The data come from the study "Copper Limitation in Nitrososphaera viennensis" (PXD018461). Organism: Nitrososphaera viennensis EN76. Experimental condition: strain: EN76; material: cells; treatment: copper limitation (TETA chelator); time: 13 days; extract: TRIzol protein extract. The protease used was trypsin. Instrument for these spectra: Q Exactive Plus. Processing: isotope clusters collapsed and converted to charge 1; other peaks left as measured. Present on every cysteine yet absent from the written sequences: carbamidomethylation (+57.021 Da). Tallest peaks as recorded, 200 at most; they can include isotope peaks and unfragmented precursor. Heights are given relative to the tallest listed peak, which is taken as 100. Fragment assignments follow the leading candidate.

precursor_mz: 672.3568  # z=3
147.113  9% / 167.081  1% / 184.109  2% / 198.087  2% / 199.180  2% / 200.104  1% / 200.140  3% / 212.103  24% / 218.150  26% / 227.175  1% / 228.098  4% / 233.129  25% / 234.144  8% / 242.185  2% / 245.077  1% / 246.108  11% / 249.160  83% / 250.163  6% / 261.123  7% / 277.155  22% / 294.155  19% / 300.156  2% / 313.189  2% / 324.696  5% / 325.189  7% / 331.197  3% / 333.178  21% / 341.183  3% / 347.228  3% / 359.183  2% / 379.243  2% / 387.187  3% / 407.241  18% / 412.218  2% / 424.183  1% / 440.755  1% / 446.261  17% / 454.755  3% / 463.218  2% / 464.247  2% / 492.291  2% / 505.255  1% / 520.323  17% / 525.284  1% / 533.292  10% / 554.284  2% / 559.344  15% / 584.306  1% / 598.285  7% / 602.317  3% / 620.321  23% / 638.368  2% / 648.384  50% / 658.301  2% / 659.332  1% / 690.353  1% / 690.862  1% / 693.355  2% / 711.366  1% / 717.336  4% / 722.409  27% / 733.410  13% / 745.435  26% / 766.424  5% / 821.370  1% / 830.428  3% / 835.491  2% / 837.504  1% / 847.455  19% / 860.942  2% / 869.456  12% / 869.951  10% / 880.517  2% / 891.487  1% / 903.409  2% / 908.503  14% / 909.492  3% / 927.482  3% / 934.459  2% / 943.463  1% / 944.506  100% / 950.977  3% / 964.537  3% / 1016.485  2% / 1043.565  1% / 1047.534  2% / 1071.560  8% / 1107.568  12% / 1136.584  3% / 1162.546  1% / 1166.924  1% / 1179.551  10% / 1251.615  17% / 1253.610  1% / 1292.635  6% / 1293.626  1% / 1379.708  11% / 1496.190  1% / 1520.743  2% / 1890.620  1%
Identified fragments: 147.113 -> y1; 184.109 -> internal PN-CO; 199.180 -> internal II-CO; 212.103 -> internal PN; 227.175 -> internal II; 233.129 -> internal PY-CO; 234.144 -> y2; 261.123 -> internal PY; 294.155 -> b3; 300.156 -> internal GEI; 324.696 -> b6++; 325.189 -> internal PNI; 347.228 -> y3; 379.243 -> a4; 387.187 -> internal ISGE; 407.241 -> b4; 412.218 -> internal PNIS; 454.755 -> b8++; 464.247 -> y9-NH3++; 492.291 -> internal HIIQ; 520.323 -> b5; 533.292 -> y5; 554.284 -> y10++; 598.285 -> internal PNISGE; 602.317 -> y6-H2O; 620.321 -> y6; 648.384 -> b6; 733.410 -> y7; 745.435 -> b7; 830.428 -> y8-NH3; 847.455 -> y8; 908.503 -> b8; 927.482 -> y9-NH3; 944.506 -> y9; 1043.565 -> a9; 1071.560 -> b9; 1107.568 -> y10; 1253.610 -> y11-NH3
Likeliest peptide: GVHIIQPYYPNISGEISK
ID confidence: 99%
Precursor mass error: -1.9 ppm
Intensity explained: 54%
Taxon: Nitrososphaera viennensis
Order taken from the database: G1-H3, G14-E15